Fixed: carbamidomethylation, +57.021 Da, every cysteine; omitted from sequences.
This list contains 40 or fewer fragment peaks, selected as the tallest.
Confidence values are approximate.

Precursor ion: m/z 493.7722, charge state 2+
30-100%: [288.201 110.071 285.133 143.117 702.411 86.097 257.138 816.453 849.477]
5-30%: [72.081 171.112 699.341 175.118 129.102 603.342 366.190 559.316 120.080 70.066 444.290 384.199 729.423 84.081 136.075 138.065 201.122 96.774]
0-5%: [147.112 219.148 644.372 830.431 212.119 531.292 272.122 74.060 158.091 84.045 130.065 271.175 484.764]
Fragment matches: 175.118 [y1 +R] | 603.342 [y5] | 702.411 [y6 +V] | 849.477 [y7 +F] | 285.133 [b2 +HF] | 384.199 [b3 +V] | 158.091 [y1-NH3] | 366.190 [b3-H2O] | 257.138 [a2] | 484.764 [precursor-H2O²⁺] | 201.122 [internal-SL] | 72.081 [imm(V)] | 84.045 [imm(E-H2O)] | 86.097 [imm(L/I)] | 110.071 [imm(H)] | 120.080 [imm(F)]
Leading candidate: HFVSLEVR
Est. probability: 98%
Close rivals: none close
Chemical formula: C45H71N13O12
Calculated mass: 985.5345 Da
Precursor mass error: -4.7 ppm
Intensity explained: 55%
Cleavages seen: 4 of 7
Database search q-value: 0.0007
Order not shown by the fragments: S4-V7

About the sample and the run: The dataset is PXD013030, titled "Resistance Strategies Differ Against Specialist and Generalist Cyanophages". Experimental condition: organism: Synechococcus; treatment: cyanophage infection. Peptides were produced with trypsin as the protease. For these measurements the instrument was Q Exactive and fragmentation was done by HCD.